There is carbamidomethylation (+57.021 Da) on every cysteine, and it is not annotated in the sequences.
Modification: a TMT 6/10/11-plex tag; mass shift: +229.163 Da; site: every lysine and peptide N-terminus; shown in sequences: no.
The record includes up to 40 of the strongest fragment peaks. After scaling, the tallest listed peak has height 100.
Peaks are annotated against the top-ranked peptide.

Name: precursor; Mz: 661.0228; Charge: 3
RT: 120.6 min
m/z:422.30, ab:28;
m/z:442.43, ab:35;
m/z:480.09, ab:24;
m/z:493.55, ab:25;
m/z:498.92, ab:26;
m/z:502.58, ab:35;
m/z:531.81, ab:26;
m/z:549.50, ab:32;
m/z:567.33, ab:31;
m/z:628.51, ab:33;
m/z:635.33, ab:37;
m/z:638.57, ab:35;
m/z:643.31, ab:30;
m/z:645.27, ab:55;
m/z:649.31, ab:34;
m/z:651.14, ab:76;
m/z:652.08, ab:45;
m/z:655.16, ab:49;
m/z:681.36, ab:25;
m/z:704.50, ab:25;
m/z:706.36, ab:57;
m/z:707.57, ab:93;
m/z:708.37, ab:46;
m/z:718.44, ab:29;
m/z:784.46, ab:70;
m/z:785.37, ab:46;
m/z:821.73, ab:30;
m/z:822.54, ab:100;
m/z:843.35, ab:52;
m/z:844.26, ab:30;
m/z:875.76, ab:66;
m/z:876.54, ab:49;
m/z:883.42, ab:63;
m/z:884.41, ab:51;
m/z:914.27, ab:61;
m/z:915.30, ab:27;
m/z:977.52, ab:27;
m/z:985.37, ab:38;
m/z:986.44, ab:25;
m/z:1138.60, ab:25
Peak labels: y(6) 706.36, y(7) +H 843.35, y(7)++ 422.30, y(8) +A 914.27, y(9) +A 985.37, y(9)++ 493.55, b(6) 784.46, b(7) +V 883.42, b(8)++ +L 498.92, b(10) +AA 1138.60, b(11)++ +H 638.57, b(12)++ +C 718.44, b(15)++ +QGE 875.76, precursor-H2O+++ 655.16, b(6) 13C 785.37, y(7) 13C 844.26, y(8) 13C 915.30, y(9) 13C 986.44
Possible identities: {"VGELVGVLAAHCQGEGR": 0.99}
Modified residues: only the fixed ones
Molecular formula: C81[13C]4H142N25[15N]O26S
Theoretical neutral mass: 1980.0414 Da
Mass error: +2.6 ppm
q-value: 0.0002
Organism: Homo sapiens
Neutral mass: 1980.047 Da

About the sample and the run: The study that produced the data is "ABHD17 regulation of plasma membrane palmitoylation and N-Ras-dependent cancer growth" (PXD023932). This sample is of Homo sapiens origin. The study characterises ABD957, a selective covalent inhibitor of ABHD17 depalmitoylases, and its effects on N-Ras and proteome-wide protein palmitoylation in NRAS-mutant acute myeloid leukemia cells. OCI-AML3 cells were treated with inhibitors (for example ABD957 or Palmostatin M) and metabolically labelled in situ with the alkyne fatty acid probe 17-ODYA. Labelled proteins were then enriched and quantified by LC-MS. Sample conditions: strain: OCI-AML3; material: cells. Cleaved with trypsin. Fragmentation used: CID. Fragments were measured at unit resolution, so match them within 0.5 m/z.